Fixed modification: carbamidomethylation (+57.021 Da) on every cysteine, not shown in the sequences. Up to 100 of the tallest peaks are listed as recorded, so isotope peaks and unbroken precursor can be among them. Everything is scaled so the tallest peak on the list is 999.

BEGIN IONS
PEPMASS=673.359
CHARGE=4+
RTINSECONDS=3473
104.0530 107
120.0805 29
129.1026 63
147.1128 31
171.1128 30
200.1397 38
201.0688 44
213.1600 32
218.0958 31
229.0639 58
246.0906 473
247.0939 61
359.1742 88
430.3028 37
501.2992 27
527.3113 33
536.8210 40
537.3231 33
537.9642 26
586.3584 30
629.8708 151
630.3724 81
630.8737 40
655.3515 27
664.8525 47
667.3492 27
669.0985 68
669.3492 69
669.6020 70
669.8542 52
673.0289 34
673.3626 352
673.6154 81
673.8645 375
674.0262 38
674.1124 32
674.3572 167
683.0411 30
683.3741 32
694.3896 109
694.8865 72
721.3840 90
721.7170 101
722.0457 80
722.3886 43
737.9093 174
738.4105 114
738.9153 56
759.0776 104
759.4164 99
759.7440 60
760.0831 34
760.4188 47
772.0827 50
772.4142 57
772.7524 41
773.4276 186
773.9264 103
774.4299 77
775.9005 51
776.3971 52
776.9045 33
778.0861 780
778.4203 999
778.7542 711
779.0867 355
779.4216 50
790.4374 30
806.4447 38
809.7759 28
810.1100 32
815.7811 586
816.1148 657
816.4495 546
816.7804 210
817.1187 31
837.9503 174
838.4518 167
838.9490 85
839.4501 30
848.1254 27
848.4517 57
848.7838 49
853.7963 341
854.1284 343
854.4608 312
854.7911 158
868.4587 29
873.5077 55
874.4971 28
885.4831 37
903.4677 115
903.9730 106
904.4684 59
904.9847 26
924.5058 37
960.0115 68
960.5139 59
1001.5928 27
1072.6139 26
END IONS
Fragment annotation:
- 104.0530: imm. M
- 129.1026: y1-H2O
- 147.1128: y1
- 171.1128: IG internal
- 200.1397: AK internal
- 218.0958: a2
- 229.0639: b2-NH3
- 246.0906: b2
- 247.0939: b2 isotope
- 359.1742: b3
- 430.3028: y4
- 501.2992: y9++
- 536.8210: y10++
- 537.3231: y10++ isotope
- 586.3584: y11++
- 629.8708: y12++
- 630.3724: y12++ isotope
- 630.8737: y12++ 2nd isotope
- 669.0985: prec-NH3++++
- 669.3492: prec-NH3++++ isotope
- 669.6020: prec-NH3++++ 2nd isotope
- 669.8542: prec-NH3++++ 3rd isotope
- 673.3626: prec++++
- 673.6154: prec++++ isotope
- 683.0411: y19+++
- 683.3741: y19+++ isotope
- 694.3896: y13++
- 694.8865: y13++ isotope
- 721.3840: y20+++
- 721.7170: y20+++ isotope
- 722.0457: y20+++ 2nd isotope
- 737.9093: y14++
- 738.4105: y14++ isotope
- 738.9153: y14++ 2nd isotope
- 759.0776: y21+++
- 759.4164: y21+++ isotope
- 759.7440: y21+++ 2nd isotope
- 760.0831: y21+++ 3rd isotope
- 773.4276: y15++
- 773.9264: y15++ isotope
- 774.4299: y15++ 2nd isotope
- 778.0861: y22+++
- 778.4203: y22+++ isotope
- 778.7542: y22+++ 2nd isotope
- 779.0867: y22+++ 3rd isotope
- 815.7811: y23+++
- 816.1148: y23+++ isotope
- 816.4495: y23+++ 2nd isotope
- 816.7804: y23+++ 3rd isotope
- 837.9503: y16++
- 838.4518: y16++ isotope
- 838.9490: y16++ 2nd isotope
- 839.4501: y16++ 3rd isotope
- 853.7963: y24+++
- 854.1284: y24+++ isotope
- 854.4608: y24+++ 2nd isotope
- 854.7911: y24+++ 3rd isotope
- 868.4587: b8-NH3
- 873.5077: y8
- 885.4831: b8
- 903.4677: y17++
- 903.9730: y17++ isotope
- 904.4684: y17++ 2nd isotope
- 960.0115: y18++
- 960.5139: y18++ isotope
- 1001.5928: y9
Peptide call: MNIGLDKLMEASESVAKLSQDLAVK [99%]
PTMs: none; Monoisotopic mass: 2689.4030 Da; Explained intensity: 86%; Cleavages seen: 19 of 24; Stretches of unproven order: L18-D21, L22-V24

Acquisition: Recorded for this sample: run type: standard. The fragmentation method was HCD. No biological sample was used; the peptides were synthesised.